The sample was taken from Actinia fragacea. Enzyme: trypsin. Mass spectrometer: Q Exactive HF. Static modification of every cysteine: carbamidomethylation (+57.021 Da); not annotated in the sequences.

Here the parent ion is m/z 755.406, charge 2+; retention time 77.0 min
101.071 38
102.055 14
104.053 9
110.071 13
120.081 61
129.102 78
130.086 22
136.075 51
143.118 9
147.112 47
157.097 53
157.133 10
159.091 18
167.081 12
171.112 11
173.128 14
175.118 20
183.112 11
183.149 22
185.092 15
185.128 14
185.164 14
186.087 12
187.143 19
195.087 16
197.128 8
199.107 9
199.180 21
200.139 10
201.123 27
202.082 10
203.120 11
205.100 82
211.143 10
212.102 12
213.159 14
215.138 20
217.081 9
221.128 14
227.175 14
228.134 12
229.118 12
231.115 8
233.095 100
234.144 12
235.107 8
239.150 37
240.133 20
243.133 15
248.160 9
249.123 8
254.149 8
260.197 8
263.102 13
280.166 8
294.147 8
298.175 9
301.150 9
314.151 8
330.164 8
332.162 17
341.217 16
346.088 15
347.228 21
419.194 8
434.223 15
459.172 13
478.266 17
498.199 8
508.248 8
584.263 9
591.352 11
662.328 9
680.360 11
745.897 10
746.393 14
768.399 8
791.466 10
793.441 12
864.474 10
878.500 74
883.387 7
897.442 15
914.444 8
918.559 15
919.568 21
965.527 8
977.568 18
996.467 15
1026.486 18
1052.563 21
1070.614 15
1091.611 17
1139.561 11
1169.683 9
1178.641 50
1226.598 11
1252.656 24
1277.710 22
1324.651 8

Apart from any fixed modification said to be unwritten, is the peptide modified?
No modification to report.

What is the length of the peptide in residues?
Residues: 14.

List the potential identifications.
TMVSNVSSLLMTVK
Match probability: 99%
Also possible: -

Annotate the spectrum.
104.053: immonium M | 129.102: y(1)-H2O+ | 130.086: y(1)-NH3+ | 147.112: y(1)+ | 205.100: a(2)+ | 233.095: b(2)+ | 301.150: int(VSN) | 314.151: b(3)-H2O+ | 332.162: b(3)+ | 347.228: y(3)+ | 419.194: b(4)+ | 478.266: y(4)+ | 591.352: y(5)+ | 746.393: parent-H2O++ | 791.466: y(7)+ | 878.500: y(8)+ | 977.568: y(9)+ | 1091.611: y(10)+ | 1178.641: y(11)+ | 1277.710: y(12)+
Probably co-isolated: ANPSLEEFIEGFR, 2+, precursor 754.87. Ions: 175.118: y(1)+ | 186.087: b(2)+ | 508.248: y(4)+ | 768.399: y(6)+ | 897.442: y(7)+ | 1026.486: y(8)+ | 1226.598: y(10)+